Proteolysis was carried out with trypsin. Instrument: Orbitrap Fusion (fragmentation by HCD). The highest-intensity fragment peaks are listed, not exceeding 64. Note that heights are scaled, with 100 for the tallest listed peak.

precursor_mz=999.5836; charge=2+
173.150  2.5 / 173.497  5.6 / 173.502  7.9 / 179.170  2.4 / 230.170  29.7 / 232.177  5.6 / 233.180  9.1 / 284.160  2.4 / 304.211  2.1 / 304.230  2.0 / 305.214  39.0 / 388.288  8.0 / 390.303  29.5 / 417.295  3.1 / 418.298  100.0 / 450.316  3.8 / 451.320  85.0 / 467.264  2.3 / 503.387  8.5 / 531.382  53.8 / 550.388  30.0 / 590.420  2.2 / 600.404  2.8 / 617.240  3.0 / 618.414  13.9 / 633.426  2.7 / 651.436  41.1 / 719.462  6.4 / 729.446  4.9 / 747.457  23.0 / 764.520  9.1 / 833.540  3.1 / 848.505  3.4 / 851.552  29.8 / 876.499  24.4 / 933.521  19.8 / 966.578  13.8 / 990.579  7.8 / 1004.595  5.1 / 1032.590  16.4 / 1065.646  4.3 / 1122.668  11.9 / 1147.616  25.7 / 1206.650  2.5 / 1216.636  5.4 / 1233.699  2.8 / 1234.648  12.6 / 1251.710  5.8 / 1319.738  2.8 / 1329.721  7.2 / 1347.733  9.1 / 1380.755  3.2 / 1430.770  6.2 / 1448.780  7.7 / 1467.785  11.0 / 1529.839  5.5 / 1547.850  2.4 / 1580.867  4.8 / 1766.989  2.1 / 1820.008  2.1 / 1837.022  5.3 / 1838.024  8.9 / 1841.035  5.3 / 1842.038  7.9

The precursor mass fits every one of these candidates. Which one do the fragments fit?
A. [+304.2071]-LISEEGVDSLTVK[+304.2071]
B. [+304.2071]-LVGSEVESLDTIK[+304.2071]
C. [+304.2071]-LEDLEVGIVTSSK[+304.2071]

Candidate A: [+304.2071]-LISEEGVDSLTVK[+304.2071].

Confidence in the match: secure, 99%
Peak identities:
m/z 418.298: b1
m/z 451.320: y1
m/z 531.382: b2
m/z 651.436: y3
m/z 305.214: whole tag
m/z 550.388: y2
m/z 851.552: y5
m/z 390.303: a1
m/z 1147.616: b8
m/z 876.499: b5
m/z 747.457: b4
m/z 933.521: b6
m/z 1032.590: b7
m/z 618.414: b3
m/z 966.578: y6
m/z 1234.648: b9
m/z 1122.668: y8
m/z 1467.785: y11
m/z 1347.733: b10
m/z 764.520: y4
m/z 503.387: a2
m/z 990.579: parent-H2O²⁺
m/z 1448.780: b11
m/z 1329.721: b10-H2O
m/z 719.462: a4
m/z 1430.770: b11-H2O
m/z 1251.710: y9
m/z 1529.839: b12-H2O
m/z 1216.636: b9-H2O
m/z 1004.595: a7
m/z 729.446: b4-H2O
m/z 1580.867: y12
m/z 1065.646: y7
m/z 848.505: a5
m/z 1380.755: y10
m/z 833.540: y5-H2O
m/z 1319.738: a10
m/z 600.404: b3-H2O
m/z 1233.699: y9-H2O
m/z 633.426: y3-H2O
m/z 1206.650: a9
m/z 1547.850: b12
m/z 590.420: a3